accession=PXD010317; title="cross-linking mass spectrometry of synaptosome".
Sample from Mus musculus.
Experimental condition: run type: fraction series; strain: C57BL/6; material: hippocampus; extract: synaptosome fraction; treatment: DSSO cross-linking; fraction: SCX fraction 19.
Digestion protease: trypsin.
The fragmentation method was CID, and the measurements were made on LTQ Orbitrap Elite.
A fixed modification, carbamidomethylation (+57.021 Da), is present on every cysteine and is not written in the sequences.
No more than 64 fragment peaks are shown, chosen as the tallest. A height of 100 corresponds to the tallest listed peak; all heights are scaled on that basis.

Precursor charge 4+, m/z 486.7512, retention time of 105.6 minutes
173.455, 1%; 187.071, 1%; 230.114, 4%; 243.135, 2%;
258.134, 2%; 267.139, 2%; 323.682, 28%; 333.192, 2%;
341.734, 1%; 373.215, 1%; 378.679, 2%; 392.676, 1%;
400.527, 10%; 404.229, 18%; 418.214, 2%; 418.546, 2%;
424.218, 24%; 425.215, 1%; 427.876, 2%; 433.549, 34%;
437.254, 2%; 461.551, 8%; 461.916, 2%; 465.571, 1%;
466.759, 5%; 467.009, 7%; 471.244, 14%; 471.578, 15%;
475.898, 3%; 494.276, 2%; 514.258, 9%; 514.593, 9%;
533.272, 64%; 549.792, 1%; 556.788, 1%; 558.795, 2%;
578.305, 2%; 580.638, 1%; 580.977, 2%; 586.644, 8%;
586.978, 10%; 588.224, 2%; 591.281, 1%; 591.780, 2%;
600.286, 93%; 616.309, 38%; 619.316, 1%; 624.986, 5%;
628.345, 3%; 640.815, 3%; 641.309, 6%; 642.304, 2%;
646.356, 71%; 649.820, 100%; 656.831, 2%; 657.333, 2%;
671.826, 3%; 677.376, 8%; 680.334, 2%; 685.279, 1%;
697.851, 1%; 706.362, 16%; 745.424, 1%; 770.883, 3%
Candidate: ADDIQKRENEVLEAWK
Confidence: confident, 99%
Also possible: none close
Mods: none
Monoisotopic mass: 1942.9749 Da
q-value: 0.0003
Species: Mus musculus
Measured neutral mass: 1942.976 Da
Order not fixed by the main ion series: D3-E10, W15-K16
Peak labels:
b(2) 187.071
internal-LE 243.135
y(4)-H2O++ 258.134
y(4)++ 267.139
y(5)++ 323.682
y(2) 333.192
y(6)++ 373.215
b(10)+++ 400.527
y(3) 404.229
b(11)+++ 433.549
b(12)+++ 471.244
b(12)+++ isotope 471.578
b(13)+++ 514.258
b(13)+++ isotope 514.593
y(4) 533.272
y(14)+++ 586.644
y(14)+++ isotope 586.978
b(10)-H2O++ 591.281
b(10)++ 600.286
y(15)+++ 624.986
y(5)-H2O 628.345
b(11)-H2O++ 640.815
b(11)-NH3++ 641.309
y(5) 646.356
b(11)++ 649.820
b(12)-NH3++ 697.851
b(12)++ 706.362
y(6) 745.424
b(13)++ 770.883